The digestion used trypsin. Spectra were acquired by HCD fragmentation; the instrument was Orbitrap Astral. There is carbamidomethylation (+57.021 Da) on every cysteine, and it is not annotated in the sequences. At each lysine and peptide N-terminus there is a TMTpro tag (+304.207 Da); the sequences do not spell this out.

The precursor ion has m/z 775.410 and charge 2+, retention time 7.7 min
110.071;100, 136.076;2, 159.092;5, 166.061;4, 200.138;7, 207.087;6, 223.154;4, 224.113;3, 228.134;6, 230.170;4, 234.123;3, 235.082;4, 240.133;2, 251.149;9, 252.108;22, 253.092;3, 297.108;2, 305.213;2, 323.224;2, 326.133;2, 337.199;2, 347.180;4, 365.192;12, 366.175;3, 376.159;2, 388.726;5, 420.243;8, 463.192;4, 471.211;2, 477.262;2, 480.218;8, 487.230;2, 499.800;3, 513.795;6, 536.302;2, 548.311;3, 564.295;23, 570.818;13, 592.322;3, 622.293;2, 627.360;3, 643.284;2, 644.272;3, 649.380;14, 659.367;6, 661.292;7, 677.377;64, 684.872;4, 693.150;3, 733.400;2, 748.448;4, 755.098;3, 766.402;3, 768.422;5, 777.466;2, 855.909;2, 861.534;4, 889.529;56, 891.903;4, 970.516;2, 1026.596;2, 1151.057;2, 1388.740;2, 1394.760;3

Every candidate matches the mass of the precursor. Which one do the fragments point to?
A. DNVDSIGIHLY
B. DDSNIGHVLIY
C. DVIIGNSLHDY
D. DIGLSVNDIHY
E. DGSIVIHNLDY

Answer: E

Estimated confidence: confident, 99%
Peaks accounted for: 110.071 immonium H; 136.076 immonium Y; 200.138 internal NL-28; 223.154 internal IH-28; 224.113 internal HN-28; 228.134 internal NL; 251.149 internal IH; 252.108 internal HN; 297.108 y2; 305.213 intact tag; 365.192 internal IHN; 420.243 b1; 477.262 b2; 480.218 internal HNLD; 513.795 b7^2+; 536.302 a3; 564.295 b3; 570.818 b8^2+; 627.360 b9^2+; 643.284 y5-18; 644.272 y5-17; 649.380 a4; 659.367 b4-18; 661.292 y5; 677.377 b4; 684.872 b10^2+; 766.402 p-18^2+; 861.534 a6; 889.529 b6; 1026.596 b7